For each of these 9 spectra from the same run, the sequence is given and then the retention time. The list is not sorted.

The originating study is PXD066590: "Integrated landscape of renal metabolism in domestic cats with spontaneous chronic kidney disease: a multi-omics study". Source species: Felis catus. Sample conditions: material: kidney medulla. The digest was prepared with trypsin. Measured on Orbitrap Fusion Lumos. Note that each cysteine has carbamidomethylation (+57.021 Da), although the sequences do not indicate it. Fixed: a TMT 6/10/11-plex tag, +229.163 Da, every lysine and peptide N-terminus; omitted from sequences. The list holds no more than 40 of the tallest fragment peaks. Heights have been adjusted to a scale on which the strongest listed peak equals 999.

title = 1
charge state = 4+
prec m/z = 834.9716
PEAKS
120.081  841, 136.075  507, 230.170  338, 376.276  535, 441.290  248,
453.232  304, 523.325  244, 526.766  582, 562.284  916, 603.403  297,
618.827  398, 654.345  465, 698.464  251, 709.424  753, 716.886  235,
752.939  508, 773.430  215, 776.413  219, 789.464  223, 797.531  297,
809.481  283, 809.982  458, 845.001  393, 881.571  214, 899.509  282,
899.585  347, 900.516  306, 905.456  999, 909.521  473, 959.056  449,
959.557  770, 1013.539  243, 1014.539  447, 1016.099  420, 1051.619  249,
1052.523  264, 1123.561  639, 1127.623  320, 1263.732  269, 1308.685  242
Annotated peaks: 120.081 immonium F, 230.170 tag ion, 376.276 y1, 603.403 y3, 709.424 y9++, 752.939 y10++, 776.413 b6, 789.464 y5, 809.481 y11++, 809.982 y11++ isotope, 845.001 y12++, 900.516 y13-H2O++, 905.456 b7, 909.521 y13++, 959.056 y14++, 959.557 y14++ isotope, 1052.523 b8, 1123.561 b9
Rank 1: GPGTSFEFALAIVEALSGKDVADQVK
Probability correct: 99%
RT: 166.6 min

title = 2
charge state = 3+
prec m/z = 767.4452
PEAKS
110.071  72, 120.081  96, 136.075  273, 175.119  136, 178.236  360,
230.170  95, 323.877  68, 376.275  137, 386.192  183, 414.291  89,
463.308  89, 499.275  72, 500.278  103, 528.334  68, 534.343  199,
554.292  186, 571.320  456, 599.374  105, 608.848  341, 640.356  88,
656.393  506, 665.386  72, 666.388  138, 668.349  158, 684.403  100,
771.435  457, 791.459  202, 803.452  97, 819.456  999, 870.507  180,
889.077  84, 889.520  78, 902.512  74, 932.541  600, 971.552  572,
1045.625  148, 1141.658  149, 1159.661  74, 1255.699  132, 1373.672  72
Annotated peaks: 136.075 immonium Y, 175.119 y1, 230.170 tag ion, 414.291 b2, 528.334 b3, 554.292 y5-NH3, 571.320 y5, 599.374 b4, 656.393 b5, 666.388 y6-H2O, 684.403 y6, 771.435 y7, 791.459 a6, 819.456 b6, 870.507 y8, 932.541 b7, 971.552 y9, 1045.625 b8, 1141.658 y11, 1159.661 b9, 1255.699 y12
Rank 1: ALNAGYILNGLTVSIPGLER
Probability correct: 99%
RT: 156.1 min

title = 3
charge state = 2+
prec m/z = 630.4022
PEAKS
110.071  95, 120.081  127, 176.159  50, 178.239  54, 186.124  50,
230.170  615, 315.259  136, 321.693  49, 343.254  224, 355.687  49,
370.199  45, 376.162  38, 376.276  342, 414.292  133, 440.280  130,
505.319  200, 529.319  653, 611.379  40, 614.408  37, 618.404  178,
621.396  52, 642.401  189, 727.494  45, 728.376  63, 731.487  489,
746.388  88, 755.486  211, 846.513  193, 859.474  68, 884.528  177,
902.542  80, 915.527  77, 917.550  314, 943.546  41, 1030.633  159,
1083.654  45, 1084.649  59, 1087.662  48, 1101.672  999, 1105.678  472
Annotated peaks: 230.170 tag ion, 315.259 a1, 343.254 b1, 376.276 y1, 414.292 b2, 505.319 y2, 529.319 b3, 614.408 a4, 618.404 y3, 621.396 prec-H2O++, 642.401 b4, 727.494 a5, 731.487 y4, 755.486 b5, 846.513 y5, 884.528 b6, 917.550 y6
Rank 1: LADLLEK
Probability correct: 98%
RT: 123.5 min

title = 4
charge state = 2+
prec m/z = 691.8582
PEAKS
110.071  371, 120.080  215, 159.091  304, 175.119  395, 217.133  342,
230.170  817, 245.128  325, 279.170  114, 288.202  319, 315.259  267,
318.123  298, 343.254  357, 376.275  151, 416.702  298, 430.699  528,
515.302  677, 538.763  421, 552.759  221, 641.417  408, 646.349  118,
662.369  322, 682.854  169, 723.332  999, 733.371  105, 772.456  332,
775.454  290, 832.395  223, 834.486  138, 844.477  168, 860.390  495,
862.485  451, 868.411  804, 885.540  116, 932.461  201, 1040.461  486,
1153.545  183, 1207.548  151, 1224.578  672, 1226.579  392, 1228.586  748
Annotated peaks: 120.080 immonium F, 159.091 immonium W, 175.119 y1, 230.170 tag ion, 315.259 a1, 318.123 y2-NH3, 343.254 b1, 515.302 b3, 662.369 b4, 682.854 prec-H2O++, 775.454 b5, 834.486 a6, 844.477 b6-H2O, 862.485 b6, 868.411 y6, 1040.461 y8
Rank 1: IGDFLSWCR
Probability correct: 99%
RT: 141.6 min

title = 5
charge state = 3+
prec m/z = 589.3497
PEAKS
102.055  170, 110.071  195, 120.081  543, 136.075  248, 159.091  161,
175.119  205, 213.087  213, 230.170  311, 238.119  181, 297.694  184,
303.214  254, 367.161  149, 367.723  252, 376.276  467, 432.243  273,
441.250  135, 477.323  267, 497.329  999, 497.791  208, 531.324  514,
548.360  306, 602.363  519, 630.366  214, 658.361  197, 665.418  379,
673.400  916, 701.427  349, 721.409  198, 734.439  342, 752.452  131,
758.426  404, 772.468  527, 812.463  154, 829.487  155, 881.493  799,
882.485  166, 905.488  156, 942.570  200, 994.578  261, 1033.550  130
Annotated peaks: 102.055 immonium E, 175.119 y1, 230.170 tag ion, 497.329 b3, 531.324 y5, 602.363 y6, 665.418 b5, 673.400 y7, 734.439 b6-H2O, 752.452 b6, 772.468 y8, 881.493 b7, 994.578 b8
Rank 1: APVPASELVAAGVLSR
Probability correct: 99%
RT: 125.8 min

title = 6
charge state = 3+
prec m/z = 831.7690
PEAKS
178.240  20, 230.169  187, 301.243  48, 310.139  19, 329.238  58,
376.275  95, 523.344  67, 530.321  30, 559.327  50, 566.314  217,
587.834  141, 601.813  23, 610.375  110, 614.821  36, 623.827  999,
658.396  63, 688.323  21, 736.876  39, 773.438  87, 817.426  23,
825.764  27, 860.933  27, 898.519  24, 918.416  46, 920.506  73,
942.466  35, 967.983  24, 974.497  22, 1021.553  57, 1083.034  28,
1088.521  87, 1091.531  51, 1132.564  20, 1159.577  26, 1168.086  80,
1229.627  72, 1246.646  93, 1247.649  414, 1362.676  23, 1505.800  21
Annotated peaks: 230.169 tag ion, 301.243 a1, 329.238 b1, 376.275 y1, 523.344 y2, 559.327 b3, 566.314 b8++, 610.375 y3, 614.821 b9-H2O++, 623.827 b9++, 658.396 b4, 736.876 b11++, 773.438 y4, 825.764 prec-H2O+++, 860.933 b13++, 898.519 b6-NH3, 920.506 y5, 942.466 b14++, 967.983 y14++, 1021.553 y6, 1083.034 y16++, 1229.627 b9-NH3, 1246.646 b9, 1247.649 y8, 1362.676 y9
Rank 1: VTEVTRTDDPETFYSFK
Probability correct: 99%
RT: 110.4 min

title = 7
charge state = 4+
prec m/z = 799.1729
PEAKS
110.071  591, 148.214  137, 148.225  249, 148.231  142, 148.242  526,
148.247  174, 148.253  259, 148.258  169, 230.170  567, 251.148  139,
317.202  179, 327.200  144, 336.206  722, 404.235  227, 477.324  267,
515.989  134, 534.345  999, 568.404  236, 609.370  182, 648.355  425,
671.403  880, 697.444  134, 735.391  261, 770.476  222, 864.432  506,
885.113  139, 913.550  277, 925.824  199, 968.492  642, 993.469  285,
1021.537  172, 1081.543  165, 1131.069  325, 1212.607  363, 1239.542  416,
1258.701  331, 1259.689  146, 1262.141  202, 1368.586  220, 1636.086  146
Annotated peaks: 110.071 immonium H, 230.170 tag ion, 317.202 b1, 327.200 y4-H2O++, 336.206 y4++, 404.235 b2, 477.324 y2, 534.345 y3, 568.404 int. PLK, 609.370 y12+++, 648.355 b4, 671.403 y4, 697.444 int. EPLK, 735.391 b5, 770.476 y5, 864.432 b6, 913.550 y12++, 968.492 b13++, 993.469 b7, 1081.543 b15++, 1131.069 b16++, 1212.607 b17++, 1239.542 b9, 1258.701 y9, 1262.141 b18++, 1368.586 b10
Rank 1: SSPFSEEMDEPLKPEVYVHGTK
Probability correct: 99%
RT: 108.2 min

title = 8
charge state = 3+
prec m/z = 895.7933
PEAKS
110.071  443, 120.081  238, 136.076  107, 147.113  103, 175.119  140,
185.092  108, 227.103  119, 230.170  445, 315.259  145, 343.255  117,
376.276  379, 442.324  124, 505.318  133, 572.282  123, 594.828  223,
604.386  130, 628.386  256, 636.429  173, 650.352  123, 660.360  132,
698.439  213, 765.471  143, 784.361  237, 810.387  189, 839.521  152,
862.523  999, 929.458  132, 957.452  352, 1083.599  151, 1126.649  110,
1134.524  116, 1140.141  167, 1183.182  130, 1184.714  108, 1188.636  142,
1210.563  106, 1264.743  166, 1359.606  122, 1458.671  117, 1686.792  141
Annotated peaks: 110.071 immonium H, 120.081 immonium F, 185.092 int. PS, 227.103 int. PE, 230.170 tag ion, 315.259 a1, 343.255 b1, 376.276 y1, 636.429 y3, 650.352 b3, 765.471 y4, 810.387 b4, 862.523 y5, 929.458 a5, 957.452 b5, 1210.563 b8-H2O, 1359.606 b9, 1458.671 b10, 1686.792 b12
Rank 1: LFCCFPSSMVVEHPEFLK
Probability correct: 99%
RT: 145.2 min

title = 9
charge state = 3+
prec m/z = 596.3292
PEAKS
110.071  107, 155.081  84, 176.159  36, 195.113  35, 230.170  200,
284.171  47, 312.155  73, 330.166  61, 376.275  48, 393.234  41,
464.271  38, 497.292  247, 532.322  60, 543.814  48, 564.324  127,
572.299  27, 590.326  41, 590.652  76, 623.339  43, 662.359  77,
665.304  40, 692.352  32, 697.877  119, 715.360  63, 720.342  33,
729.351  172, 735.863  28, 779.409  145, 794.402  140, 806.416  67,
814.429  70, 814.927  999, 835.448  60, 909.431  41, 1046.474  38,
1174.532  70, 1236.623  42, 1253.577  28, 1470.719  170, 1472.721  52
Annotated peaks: 230.170 tag ion, 376.275 y1, 393.234 b1, 464.271 b2, 497.292 b5++, 590.326 prec-H2O+++, 590.652 prec-NH3+++, 623.339 y3, 662.359 y8++, 697.877 y9++, 794.402 y5, 909.431 y6
Rank 1: YAGKDGNSCK
Probability correct: 99%
RT: 21.0 min